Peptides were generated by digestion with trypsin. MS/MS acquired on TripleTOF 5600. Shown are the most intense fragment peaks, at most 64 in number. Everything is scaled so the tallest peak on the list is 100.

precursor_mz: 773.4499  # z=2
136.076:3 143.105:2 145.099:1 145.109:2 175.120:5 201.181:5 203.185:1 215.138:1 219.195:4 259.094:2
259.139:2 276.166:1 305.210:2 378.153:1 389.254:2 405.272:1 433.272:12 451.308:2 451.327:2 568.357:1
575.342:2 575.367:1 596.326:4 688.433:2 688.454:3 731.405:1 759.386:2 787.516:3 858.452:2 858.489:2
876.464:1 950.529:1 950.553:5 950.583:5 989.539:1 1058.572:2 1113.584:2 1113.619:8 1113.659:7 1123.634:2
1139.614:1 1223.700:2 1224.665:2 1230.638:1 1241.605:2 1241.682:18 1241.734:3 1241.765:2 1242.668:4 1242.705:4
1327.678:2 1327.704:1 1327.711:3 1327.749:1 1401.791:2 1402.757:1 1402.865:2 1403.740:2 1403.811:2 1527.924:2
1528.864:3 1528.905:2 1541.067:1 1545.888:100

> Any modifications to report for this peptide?
Yes, list an iTRAQ 8-plex tag on the N-terminus.

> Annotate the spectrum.
175.120 → y1+ +R
276.166 → y2+ +T
389.254 → y3+ +L
575.342 → y5+ +SV
688.433 → y6+ +L
787.516 → y7+ +V
950.553 → y8+ +Y
1113.619 → y9+ +Y
433.272 → b1+ +(+304.21)-Q
596.326 → b2+ +Y
759.386 → b3+ +Y
858.452 → b4+ +V
1058.572 → b6+ +LS
259.139 → y2-NH3+
1139.614 → b7-H2O+
405.272 → a1+
731.405 → a3+
1545.888 → precursor+
136.076 → imm Y
305.210 → tag ion

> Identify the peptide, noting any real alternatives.
(+304.21)-QYYVLSVLTR - high

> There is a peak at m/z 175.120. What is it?
m/z: 175.120 | Ion: y1+ | Description: the last residue (R), charge 1+

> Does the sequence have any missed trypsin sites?
The peptide contains none.